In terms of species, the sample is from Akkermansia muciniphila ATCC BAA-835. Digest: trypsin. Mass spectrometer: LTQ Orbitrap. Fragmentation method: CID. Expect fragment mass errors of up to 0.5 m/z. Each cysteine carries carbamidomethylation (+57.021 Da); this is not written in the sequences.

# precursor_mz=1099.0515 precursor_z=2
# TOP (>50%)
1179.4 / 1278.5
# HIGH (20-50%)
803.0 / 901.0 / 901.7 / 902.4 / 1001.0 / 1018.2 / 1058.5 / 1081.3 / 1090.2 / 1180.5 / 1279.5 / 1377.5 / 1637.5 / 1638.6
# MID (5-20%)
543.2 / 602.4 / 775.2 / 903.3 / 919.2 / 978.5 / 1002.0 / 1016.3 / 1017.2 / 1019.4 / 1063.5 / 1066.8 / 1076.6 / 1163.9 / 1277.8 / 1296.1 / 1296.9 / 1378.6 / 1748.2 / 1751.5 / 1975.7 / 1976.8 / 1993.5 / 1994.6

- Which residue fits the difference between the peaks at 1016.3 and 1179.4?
  Gap: 163.1 | Match: tyrosine (Y) | Residue mass: 163.1

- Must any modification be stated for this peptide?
  Yes, it has oxidation on M4.

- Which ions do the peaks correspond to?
  602.4 = y6, 1016.3 = y10, 1179.4 = y11, 1278.5 = y12, 1377.5 = y13, 1637.5 = y15, 1751.5 = y16, 978.5 = y18++, 919.2 = b8, 1018.2 = b9, 1993.5 = b18, 543.2 = b5-NH3, 803.0 = b7-NH3, 1975.7 = b18-H2O, 901.0 = b8-H2O or y9, 1090.2 = precursor-H2O++, 1017.2 = y10 isotope, 1180.5 = y11 isotope, 1279.5 = y12 isotope, 1378.6 = y13 isotope, 1638.6 = y15 isotope, 1994.6 = b18 isotope

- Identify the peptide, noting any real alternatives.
  QLGM[+15.9949]NPYVVYDGLEGLIDGK
Certainty: near certain, 99%
Lower-ranked matches: n/a

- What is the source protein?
  6-phosphofructokinase (Amuc_0210, B2UMA5), residues 29 to 48.

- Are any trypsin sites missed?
  Missed sites: 0.

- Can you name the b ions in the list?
  b8, b9 and b18.

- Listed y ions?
  y6, y10, y11, y12, y13, y15, y16 and y18.